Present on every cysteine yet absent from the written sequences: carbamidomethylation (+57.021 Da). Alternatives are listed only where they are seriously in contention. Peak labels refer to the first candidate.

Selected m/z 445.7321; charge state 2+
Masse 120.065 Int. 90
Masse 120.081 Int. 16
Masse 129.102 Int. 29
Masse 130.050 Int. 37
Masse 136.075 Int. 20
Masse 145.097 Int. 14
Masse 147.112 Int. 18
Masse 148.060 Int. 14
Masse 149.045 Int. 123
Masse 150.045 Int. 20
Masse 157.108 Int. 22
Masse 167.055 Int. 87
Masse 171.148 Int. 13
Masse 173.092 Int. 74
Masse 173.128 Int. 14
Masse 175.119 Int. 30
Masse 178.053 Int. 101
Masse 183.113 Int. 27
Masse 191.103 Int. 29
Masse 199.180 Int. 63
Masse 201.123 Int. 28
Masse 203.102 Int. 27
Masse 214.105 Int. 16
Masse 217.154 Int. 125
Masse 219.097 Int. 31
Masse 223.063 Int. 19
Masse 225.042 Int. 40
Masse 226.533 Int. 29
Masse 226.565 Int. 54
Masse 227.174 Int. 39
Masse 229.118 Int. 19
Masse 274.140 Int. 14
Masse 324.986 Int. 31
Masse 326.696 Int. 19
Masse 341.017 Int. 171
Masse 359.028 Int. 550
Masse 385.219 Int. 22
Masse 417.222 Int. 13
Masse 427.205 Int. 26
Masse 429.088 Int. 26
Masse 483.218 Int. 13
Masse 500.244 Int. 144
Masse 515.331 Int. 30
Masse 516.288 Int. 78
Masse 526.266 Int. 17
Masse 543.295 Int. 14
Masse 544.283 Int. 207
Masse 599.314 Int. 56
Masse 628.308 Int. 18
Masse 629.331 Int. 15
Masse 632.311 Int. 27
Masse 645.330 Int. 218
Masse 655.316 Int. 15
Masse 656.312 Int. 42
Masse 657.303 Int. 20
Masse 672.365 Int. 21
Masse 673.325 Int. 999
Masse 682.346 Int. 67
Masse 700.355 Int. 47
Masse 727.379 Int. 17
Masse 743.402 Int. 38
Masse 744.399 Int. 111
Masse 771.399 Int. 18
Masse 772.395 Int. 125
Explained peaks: y1 = 120.065, y2 = 191.103, b3 = 385.219, b4 = 500.244, b5 = 599.314, b6 = 700.355, b7 = 771.399, y2-H2O = 173.092, y3-H2O = 274.140, b4-NH3 = 483.218, b6-H2O = 682.346, a6 = 672.365, a7 = 743.402
Proposed peptides:
#1 RLDDVTAT - 85%
Molecular formula: C36H63N11O15 | Precursor mass error: -1.0 ppm | Intensity explained: 14% | Bonds covered: 5 of 7 | From protein: Probable glycine dehydrogenase (decarboxylating) subunit 2 (gcvPB, A0ABX5QRC0) | Location: 461-468 | Observed mass: 889.450 Da | Order taken from the database: R1-D3

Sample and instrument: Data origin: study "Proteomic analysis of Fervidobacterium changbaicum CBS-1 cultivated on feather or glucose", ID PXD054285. The material is from Fervidobacterium changbaicum. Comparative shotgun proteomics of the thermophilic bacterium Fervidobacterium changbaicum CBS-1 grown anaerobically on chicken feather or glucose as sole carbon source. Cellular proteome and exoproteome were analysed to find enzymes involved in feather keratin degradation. The sample: strain: CBS-1; genome: CP026721. Peptides were produced with trypsin as the protease. Mass spectrometer used: Orbitrap Exploris 480.